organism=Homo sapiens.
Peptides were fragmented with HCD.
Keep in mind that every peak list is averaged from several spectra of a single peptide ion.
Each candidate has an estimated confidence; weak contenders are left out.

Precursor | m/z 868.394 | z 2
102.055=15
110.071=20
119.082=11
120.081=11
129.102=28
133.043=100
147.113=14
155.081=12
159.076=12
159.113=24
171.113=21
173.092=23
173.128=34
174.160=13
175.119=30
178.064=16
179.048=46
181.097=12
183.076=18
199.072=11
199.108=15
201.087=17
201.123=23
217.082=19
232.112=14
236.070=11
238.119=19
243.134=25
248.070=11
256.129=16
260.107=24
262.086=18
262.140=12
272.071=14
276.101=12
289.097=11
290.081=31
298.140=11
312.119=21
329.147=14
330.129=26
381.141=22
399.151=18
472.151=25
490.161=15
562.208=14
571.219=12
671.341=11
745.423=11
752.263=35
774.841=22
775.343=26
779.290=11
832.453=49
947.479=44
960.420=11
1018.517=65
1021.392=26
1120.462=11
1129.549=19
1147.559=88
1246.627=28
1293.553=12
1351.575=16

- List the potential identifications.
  {"EAEC[Carbamidomethyl]VEADSGRLASEL": 0.99}

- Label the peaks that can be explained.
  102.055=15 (a1)
110.071=20 (unknown)
119.082=11 (unknown)
120.081=11 (unknown)
129.102=28 (unknown)
133.043=100 (immonium C(cam))
147.113=14 (unknown)
155.081=12 (unknown)
159.076=12 (unknown)
159.113=24 (unknown)
171.113=21 (unknown)
173.092=23 (a2)
173.128=34 (unknown)
174.160=13 (unknown)
175.119=30 (unknown)
178.064=16 (unknown)
179.048=46 (unknown)
181.097=12 (unknown)
183.076=18 (b2-H2O)
199.072=11 (unknown)
199.108=15 (unknown)
201.087=17 (b2)
201.123=23 (unknown)
217.082=19 (unknown)
232.112=14 (unknown)
236.070=11 (unknown)
238.119=19 (unknown)
243.134=25 (y2-H2O)
248.070=11 (unknown)
256.129=16 (unknown)
260.107=24 (unknown)
262.086=18 (unknown)
262.140=12 (unknown)
272.071=14 (unknown)
276.101=12 (unknown)
289.097=11 (unknown)
290.081=31 (unknown)
298.140=11 (unknown)
312.119=21 (b3-H2O)
329.147=14 (unknown)
330.129=26 (b3)
381.141=22 (unknown)
399.151=18 (unknown)
472.151=25 (b4-H2O)
490.161=15 (b4)
562.208=14 (unknown)
571.219=12 (b5-H2O)
671.341=11 (unknown)
745.423=11 (y7)
752.263=35 (unknown)
774.841=22 (unknown)
775.343=26 (unknown)
779.290=11 (unknown)
832.453=49 (y8)
947.479=44 (y9)
960.420=11 (unknown)
1018.517=65 (y10)
1021.392=26 (unknown)
1120.462=11 (unknown)
1129.549=19 (y11-H2O)
1147.559=88 (y11)
1246.627=28 (y12)
1293.553=12 (unknown)
1351.575=16 (unknown)

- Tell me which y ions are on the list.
  y7, y8, y9, y10, y11 and y12.

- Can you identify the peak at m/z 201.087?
  That peak, m/z 201.087, is b2: the first 2 residues (EA), charge 1+.

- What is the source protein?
  Keratin, type II cuticular Hb3 (KRT83, P78385), residues 170 to 185 (not unique: other genes encoding it, 3).

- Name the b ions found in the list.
  b2, b3 and b4.